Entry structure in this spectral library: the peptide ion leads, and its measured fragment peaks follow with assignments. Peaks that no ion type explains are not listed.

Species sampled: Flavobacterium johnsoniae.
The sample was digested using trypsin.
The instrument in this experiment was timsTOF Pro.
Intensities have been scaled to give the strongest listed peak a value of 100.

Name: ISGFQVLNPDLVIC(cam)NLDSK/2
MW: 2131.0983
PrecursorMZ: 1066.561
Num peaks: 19
349.17 2 y3
420.19 2 int(SGFQ)
516.25 1 b5-NH3
533.27 2 b5
576.29 1 y5
604.34 1 a6
615.31 2 b6-NH3
632.34 9 b6
727.42 1 b7-H2O
736.33 10 y6
745.43 13 b7
831.47 1 a8
842.44 2 b8-NH3
849.41 5 y7
859.46 10 b8
948.48 6 y8
1273.66 5 y11
1387.66 2 y12
2132.11 100 p
Probability correct: 0.99

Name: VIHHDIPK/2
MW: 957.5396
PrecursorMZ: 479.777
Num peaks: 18
227.14 4 y2-NH3
244.16 26 y2
350.22 17 b3
357.25 8 y3
366.18 3 int(HDI)
390.15 28 int(HHD)
472.28 24 y4
487.27 3 b4
503.23 74 int(IHHD)
584.29 3 b5-H2O
591.32 5 y5-H2O
602.30 100 b5
609.33 41 y5
715.39 50 b6
728.38 3 y6-H2O
746.39 81 y6
859.48 4 y7
958.55 28 p
Probability correct: 0.99

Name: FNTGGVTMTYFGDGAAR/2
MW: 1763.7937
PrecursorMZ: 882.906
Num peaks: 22
363.16 7 b3
477.21 15 b5
559.25 24 b6-NH3
576.28 17 b6
659.30 23 b7-H2O
664.30 7 y13-H2O^2
677.33 8 b7
693.33 22 y7
743.34 8 y15-H2O^2
752.34 22 y15^2
808.37 6 b8
856.39 18 y8
873.89 35 p-H2O^2
957.45 20 y9
1088.48 30 y10
1189.53 54 y11
1201.54 6 b11-H2O
1259.55 4 b12-NH3
1276.55 4 b12
1345.62 6 y13
1402.64 18 y14
1764.80 100 p
Probability correct: 0.99

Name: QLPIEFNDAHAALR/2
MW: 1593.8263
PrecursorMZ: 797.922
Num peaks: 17
214.15 2 a2
321.19 2 b3-H2O
339.20 2 b3
430.28 5 y4
563.32 2 b5-H2O
564.29 5 b5-NH3
567.34 3 y5
628.82 2 y11^2
638.37 3 y6
668.84 3 y12-NH3^2
710.39 2 b6-H2O
753.40 8 y7
867.44 5 y8
1014.51 15 y9
1126.54 5 y10-NH3
1353.69 100 y12
1594.84 31 p
Probability correct: 0.99